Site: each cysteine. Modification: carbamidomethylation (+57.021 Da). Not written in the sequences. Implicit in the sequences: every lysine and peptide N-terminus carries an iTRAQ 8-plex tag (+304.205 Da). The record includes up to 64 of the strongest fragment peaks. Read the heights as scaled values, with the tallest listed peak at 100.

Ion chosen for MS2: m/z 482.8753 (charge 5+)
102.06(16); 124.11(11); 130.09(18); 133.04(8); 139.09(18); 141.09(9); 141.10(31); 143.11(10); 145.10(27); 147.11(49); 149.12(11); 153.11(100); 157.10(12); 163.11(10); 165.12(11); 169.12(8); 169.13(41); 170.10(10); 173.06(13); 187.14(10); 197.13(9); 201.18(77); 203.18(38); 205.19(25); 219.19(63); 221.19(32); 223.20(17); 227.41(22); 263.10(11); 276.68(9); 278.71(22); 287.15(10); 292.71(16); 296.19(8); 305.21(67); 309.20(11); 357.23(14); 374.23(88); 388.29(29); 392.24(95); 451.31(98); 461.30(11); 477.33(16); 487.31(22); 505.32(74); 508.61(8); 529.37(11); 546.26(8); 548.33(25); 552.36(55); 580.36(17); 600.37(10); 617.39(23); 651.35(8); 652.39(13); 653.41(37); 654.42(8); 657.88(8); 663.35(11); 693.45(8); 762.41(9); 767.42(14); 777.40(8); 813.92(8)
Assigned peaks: 276.68 -> y2^2; 305.21 -> cleaved tag; 392.24 -> b1; 451.31 -> y1; 477.33 -> a2; 487.31 -> b2-H2O; 505.32 -> b2; 552.36 -> y2; 600.37 -> b5^2; 652.39 -> b3; 653.41 -> y3; 657.88 -> b6^2; 663.35 -> int(DKD); 767.42 -> b4; 813.92 -> b10-H2O^2
Proposed sequence: SLFDKDGDGTITTK
Estimated confidence: 99%
Modifications: only the fixed ones
Formula: C85[13C]21H176N25[15N]3O34
Theoretical neutral mass: 2409.3519 Da
Backbone bonds with an ion: 9 of 13
Peptide ends: one end was not made by the enzyme
Order taken from the database: G7-I11

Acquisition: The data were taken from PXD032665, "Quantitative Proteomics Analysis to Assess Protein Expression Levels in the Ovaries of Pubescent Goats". Derived from Capra hircus. Protein cleavage by trypsin. Tandem mass spectra were obtained on Q Exactive HF.